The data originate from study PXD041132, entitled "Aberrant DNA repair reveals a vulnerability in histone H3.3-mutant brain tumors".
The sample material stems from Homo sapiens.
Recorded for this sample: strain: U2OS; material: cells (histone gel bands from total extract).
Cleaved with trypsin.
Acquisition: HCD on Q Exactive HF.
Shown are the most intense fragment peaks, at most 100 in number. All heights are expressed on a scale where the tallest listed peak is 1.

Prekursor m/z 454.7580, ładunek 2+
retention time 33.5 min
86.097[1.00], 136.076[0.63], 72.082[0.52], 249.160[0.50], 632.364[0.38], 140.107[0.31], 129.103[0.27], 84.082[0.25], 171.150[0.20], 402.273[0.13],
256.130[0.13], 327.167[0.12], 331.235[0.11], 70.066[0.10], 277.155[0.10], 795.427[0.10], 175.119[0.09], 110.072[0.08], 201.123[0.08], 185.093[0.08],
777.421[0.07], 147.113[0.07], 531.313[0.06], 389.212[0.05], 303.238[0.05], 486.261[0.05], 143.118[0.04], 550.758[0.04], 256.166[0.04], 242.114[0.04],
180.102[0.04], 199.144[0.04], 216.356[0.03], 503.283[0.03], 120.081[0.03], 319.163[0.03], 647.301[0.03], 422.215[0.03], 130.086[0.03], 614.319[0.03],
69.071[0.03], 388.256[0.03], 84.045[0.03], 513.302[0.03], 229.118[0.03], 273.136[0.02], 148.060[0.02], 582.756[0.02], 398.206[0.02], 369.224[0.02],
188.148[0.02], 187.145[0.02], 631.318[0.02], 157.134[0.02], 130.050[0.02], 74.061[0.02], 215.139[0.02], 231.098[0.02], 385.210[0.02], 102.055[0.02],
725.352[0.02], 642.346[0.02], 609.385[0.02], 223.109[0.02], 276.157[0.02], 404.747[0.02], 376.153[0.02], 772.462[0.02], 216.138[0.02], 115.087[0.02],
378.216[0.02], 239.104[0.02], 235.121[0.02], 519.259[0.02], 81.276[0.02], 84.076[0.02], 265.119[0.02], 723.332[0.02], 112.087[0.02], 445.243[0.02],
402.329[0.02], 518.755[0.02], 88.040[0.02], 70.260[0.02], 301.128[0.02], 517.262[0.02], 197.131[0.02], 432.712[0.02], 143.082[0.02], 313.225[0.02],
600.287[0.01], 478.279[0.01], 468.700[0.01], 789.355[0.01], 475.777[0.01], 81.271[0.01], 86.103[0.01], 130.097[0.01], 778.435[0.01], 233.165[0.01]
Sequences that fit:
* IYTEAK[Propionyl]K	90%
Modified residues: propionylation on K6
Chemical formula: C42H69N9O13
Precursor mass error: -0.0 ppm
Intensity explained: 56%
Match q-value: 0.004
Source protein: Histone H1.10 (H1-10, Q92522)
Position in protein: 70-76
Protein's organism: Homo sapiens
Ions assigned: {"imm(T)": 74.06, "imm(E-H2O)": 84.05, "imm(K-NH3)": 84.08, "imm(L/I)": 86.10, "imm(E)": 102.06, "y1-H2O": 129.10, "y1-NH3": 130.09, "imm(Y)": 136.08, "y1": 147.11, "int. TE": 231.10, "a2": 249.16, "int. AK[Propionyl]": 256.17, "int. YT": 265.12, "b2": 277.16, "y2-H2O": 313.23, "y2": 331.24, "int. EAK[Propionyl]": 385.21, "y6-H2O++": 389.21, "y3": 402.27, "int. TEAK[Propionyl]": 486.26, "y4-H2O": 513.30, "y4": 531.31, "y5": 632.36, "y6-H2O": 777.42, "y6": 795.43}